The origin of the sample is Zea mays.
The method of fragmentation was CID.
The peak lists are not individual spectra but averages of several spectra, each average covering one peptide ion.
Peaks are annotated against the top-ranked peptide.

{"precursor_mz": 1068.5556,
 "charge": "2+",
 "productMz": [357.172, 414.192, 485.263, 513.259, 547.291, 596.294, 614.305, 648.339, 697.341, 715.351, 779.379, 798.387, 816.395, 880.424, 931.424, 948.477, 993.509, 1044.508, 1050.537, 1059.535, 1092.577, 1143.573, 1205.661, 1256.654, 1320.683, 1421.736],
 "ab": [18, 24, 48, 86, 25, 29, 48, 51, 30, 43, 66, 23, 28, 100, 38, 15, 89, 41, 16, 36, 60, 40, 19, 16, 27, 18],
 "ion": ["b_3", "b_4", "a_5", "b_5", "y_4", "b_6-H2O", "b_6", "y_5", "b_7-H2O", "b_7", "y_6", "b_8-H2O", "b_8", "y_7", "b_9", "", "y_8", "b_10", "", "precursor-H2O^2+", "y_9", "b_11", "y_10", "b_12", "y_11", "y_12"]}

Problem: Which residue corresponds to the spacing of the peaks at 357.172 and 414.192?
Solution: The residue mass of glycine (G) is 57.021, which matches the gap of 57.020.

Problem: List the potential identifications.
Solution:
  LQDGVTTTDIVLTMTQMLR	0.99